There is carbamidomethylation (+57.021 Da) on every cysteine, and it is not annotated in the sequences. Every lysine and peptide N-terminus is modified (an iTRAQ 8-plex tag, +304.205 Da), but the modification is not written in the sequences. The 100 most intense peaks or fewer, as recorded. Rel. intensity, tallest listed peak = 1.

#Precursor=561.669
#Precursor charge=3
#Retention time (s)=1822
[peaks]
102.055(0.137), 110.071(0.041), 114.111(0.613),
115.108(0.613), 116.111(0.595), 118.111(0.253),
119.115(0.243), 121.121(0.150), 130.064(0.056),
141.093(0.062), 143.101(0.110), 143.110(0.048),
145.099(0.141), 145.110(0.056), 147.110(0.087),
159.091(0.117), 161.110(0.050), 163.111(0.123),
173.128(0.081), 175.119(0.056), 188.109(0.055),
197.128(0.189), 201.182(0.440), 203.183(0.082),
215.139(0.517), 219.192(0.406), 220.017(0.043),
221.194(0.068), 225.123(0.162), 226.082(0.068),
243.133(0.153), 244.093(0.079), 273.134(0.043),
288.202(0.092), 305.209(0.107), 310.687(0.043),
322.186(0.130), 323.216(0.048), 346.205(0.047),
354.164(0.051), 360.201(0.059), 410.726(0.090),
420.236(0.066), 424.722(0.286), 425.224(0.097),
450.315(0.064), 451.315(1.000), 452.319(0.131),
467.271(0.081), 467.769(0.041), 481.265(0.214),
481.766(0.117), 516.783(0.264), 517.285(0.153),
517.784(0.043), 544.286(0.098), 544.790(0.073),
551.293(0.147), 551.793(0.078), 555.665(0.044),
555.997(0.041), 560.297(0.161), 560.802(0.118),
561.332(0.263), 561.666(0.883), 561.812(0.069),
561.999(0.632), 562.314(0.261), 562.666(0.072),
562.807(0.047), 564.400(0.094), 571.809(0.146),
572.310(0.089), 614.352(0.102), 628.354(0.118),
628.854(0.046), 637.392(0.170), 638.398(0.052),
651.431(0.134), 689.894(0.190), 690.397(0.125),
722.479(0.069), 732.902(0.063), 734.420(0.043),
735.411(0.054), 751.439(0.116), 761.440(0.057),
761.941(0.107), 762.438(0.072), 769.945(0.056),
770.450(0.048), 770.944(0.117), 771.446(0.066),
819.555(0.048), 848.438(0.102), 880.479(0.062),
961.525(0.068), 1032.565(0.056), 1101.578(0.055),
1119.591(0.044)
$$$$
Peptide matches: {"REEELASLK": "99%"}
Modifications: only the fixed ones
Chemical formula: C59[13C]14H127N19[15N]2O23
Theoretical neutral mass: 1681.9824 Da
Matched intensity: 51%
Bonds covered: 6 of 8
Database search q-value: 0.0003
Precursor neutral mass: 1681.985 Da
Ions assigned:
y(1) +K: 451.315
y(2) +L: 564.400
y(3) +S: 651.431
b(3)(2+) +REE: 360.201
b(4) +E: 848.438
b(4)(2+): 424.722
b(5) +L: 961.525
b(5)(2+): 481.265
b(6) +A: 1032.565
b(6)(2+): 516.783
b(7) +S: 1119.591
b(7)-H2O: 1101.578
b(7)-H2O(2+): 551.293
precursor-H2O(3+): 555.665
precursor(3+): 561.666
imm E: 102.055
whole tag: 305.209
reporter: 114.111
reporter: 115.108
reporter: 116.111
reporter: 118.111
reporter: 119.115
reporter: 121.121
b(4)(2+) 13C: 425.224
y(1) 13C: 452.319
b(5)(2+) 13C: 481.766
b(6)(2+) 13C: 517.285
b(6)(2+) 13C2: 517.784
b(7)-H2O(2+) 13C: 551.793
precursor-H2O(3+) 13C: 555.997
precursor(3+) 13C: 561.999

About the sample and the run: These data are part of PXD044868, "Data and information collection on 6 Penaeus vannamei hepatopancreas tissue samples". The sample is from Penaeus vannamei. Recorded for this sample: material: hepatopancreas; treatment: white spot syndrome virus infection; time: 12 h post infection. Digestion enzyme: trypsin. Mass spectrometer: Q Exactive HF.